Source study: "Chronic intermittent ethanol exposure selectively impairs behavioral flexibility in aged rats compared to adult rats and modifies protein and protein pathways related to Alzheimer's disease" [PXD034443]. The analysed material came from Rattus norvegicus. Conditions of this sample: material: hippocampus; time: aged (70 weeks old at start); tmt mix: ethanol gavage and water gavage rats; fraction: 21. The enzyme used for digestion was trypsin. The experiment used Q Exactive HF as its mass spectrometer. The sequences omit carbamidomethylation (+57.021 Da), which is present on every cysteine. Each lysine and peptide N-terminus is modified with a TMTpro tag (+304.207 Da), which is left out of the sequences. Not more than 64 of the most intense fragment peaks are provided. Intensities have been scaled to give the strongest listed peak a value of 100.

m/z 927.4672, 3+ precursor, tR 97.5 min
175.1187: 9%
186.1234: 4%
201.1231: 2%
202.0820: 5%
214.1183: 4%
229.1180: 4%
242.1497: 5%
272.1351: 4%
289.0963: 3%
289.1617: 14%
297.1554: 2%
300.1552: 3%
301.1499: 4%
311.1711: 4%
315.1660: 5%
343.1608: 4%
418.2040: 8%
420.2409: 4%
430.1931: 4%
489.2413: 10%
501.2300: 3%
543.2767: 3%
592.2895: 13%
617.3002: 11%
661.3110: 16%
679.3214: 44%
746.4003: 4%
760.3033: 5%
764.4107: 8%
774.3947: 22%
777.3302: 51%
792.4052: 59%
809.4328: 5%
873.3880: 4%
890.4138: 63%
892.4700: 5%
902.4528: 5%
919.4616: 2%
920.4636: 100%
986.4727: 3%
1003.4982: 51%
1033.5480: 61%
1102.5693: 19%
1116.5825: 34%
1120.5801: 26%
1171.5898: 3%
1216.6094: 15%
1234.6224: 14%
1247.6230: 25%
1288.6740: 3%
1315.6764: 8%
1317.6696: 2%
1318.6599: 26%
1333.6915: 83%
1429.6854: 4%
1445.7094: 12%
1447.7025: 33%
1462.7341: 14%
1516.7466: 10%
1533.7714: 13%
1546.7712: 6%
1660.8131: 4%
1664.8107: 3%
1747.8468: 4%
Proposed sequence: DGDSLQLSNVEAMLILCQAENR (confidence 99%)
Elemental formula: C109[13C]7H195N31[15N]2O41S2
Intensity explained: 97%
Backbone bonds with an ion: 20 of 21
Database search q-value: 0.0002
Protein: Trafficking protein particle complex subunit 10 (Trappc10, F1MAQ4)
Observed mass: 2779.380 Da
Stretches of unproven order: G2-D3
Peak labels: b6 at 920.46, b10 at 1333.69, y7 at 890.41, b7 at 1033.55, b5 at 792.41, y8 at 1003.50, y6 at 777.33, b4 at 679.32, y9 at 1116.58, y12 at 1447.70, b8 at 1120.58, y11 at 1318.66, y10 at 1247.62, b5-H2O at 774.39, b8-H2O at 1102.57, b4-H2O at 661.31, b9-H2O at 1216.61, y2 at 289.16, b11 at 1462.73, b9 at 1234.62, b3 at 592.29, b12 at 1533.77, b11-NH3 at 1445.71, y5 at 617.30, y4 at 489.24, b12-NH3 at 1516.75, y1 at 175.12, a5 at 764.41, y3 at 418.20, b10-H2O at 1315.68, y13 at 1546.77, int SN at 202.08, y6-NH3 at 760.30, b6-H2O at 902.45, a6 at 892.47, int LQ at 242.15, int LSN at 315.17, y14 at 1660.81, int SNVE at 430.19, b1 at 420.24, y7-NH3 at 873.39, y12-H2O at 1429.69, y15 at 1747.85, int SNV at 301.15, int NV-CO at 186.12, int NV at 214.12, int VE at 229.12, y2-NH3 at 272.14, int NVE at 343.16, int VEA at 300.16, b13 at 1664.81, int CQ at 289.10, y8-NH3 at 986.47, int SL at 201.12, int LSN-H2O at 297.16